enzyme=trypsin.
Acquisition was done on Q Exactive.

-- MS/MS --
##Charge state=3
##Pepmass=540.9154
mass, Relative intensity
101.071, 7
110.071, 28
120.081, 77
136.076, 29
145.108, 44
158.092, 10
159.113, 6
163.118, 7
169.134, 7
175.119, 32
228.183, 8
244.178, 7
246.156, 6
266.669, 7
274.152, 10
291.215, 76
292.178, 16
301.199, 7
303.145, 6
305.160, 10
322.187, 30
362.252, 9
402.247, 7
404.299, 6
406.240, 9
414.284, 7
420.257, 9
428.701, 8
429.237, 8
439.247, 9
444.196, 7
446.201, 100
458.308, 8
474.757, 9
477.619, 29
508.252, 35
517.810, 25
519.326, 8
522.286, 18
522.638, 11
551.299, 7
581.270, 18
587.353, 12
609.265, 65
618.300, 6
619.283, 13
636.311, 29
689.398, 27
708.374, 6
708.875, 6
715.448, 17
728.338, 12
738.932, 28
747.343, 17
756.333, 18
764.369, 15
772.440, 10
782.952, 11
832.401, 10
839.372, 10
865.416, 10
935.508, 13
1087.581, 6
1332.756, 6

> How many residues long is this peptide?
Number of residues: 12.

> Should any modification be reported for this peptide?
Yes, this peptide carries an iTRAQ 4-plex tag on the N-terminus.

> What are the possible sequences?
(+144.10)-EGDYFTQQGEFR [99%]

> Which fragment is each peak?
175.12 y1, 322.19 y2, 508.25 y4, 636.31 y5, 764.37 y6, 865.42 y7, 274.15 b1, 446.20 b3, 609.27 b4, 756.33 b5, 158.09 y1-NH3, 305.16 y2-NH3, 618.30 y5-H2O, 619.28 y5-NH3, 747.34 y6-NH3, 839.37 b6-H2O, 246.16 a1, 581.27 a4, 728.34 a5, 101.07 Imm-Q, 120.08 Imm-F, 136.08 Imm-Y, 145.11 whole tag